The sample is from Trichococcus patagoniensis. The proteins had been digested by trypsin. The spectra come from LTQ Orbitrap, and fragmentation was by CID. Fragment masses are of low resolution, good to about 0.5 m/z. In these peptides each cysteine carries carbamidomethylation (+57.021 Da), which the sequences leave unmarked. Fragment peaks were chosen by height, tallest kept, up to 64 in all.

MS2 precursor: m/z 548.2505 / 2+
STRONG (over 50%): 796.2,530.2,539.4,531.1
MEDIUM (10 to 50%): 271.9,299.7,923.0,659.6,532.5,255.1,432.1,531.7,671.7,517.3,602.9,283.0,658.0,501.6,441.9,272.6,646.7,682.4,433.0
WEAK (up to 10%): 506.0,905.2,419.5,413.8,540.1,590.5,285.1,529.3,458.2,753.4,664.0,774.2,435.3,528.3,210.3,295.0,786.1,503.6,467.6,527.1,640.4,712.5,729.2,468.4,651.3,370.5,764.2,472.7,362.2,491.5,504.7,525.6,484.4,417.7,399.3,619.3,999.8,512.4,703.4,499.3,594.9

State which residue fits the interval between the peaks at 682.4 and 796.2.
The difference is 113.8, which corresponds to asparagine (N), residue mass 114.0.

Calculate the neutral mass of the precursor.
It comes to 1094.486 Da, via (m/z − 1.00728) × 2.

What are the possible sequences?
- WLNSYFEH (high)

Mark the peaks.
y2 285.1, y3 432.1, y5 682.4, y6 796.2, a2 271.9, precursor-H2O²⁺ 539.4

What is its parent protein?
Peptidase M50-like protein (C8U37_101171, A0A2T5IR82), residues 356 to 363.